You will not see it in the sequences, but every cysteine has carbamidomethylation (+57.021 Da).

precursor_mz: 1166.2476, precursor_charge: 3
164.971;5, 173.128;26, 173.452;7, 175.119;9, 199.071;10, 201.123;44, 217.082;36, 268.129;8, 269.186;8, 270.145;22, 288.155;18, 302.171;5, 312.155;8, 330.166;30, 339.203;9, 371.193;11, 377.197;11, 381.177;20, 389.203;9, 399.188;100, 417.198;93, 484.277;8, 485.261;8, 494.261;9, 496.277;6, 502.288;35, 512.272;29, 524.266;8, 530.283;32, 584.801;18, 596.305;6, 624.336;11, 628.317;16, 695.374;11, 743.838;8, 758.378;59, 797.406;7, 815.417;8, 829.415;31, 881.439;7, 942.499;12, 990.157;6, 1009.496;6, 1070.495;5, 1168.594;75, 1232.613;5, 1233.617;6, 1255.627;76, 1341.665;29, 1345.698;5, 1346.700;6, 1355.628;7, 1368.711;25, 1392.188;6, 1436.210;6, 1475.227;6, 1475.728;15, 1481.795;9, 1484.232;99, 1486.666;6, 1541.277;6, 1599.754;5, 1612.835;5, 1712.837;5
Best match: SLSEIPSTPLQAGEGASMQMLISPEIAPHFAMR (0.99)
Modifications: none
Calculated mass: 3495.7200 Da
Mass error: +0.3 ppm
Explained intensity: 84%
Bonds covered: 17 of 32
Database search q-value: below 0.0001
Protein match: RmlC-like domain-containing protein (SMUL_1048, A0AA86AKU8)
Order not fixed by the main ion series: S1-L2, P6-S7, P9-Q19, P24-E25, P28-H29, A31-M32
Labelled peaks: 173.128 (a2), 175.119 (y1), 199.071 (internal-SE-H2O), 201.123 (b2), 217.082 (internal-SE), 270.145 (b3-H2O), 288.155 (b3), 312.155 (internal-LSE-H2O), 330.166 (internal-LSE), 339.203 (internal-PLQ), 377.197 (y3), 389.203 (a4), 399.188 (b4-H2O), 417.198 (b4), 496.277 (internal-PSTPL), 502.288 (a5), 512.272 (b5-H2O), 524.266 (y4), 530.283 (b5), 584.801 (y10(2+)), 596.305 (internal-PLQAGE), 624.336 (internal-PSTPLQ), 628.317 (y11(2+)), 758.378 (y6), 797.406 (b8-H2O), 815.417 (b8), 829.415 (y7), 942.499 (y8), 1168.594 (y10), 1255.627 (y11), 1341.665 (y25(2+)), 1368.711 (y12), 1392.188 (y26(2+)), 1475.227 (y28-H2O(2+)), 1475.728 (y28-NH3(2+)), 1481.795 (y13), 1484.232 (y28(2+)), 1612.835 (y14)

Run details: The study's record names Sulfurospirillum multivorans and Sulfurospirillum cavolei NBRC 109482. Recorded for this sample: material: cells; extract: crude extract, short SDS gel cleanup. The peptides come from proteins digested with trypsin. MS/MS on Orbitrap Fusion, fragmentation by HCD.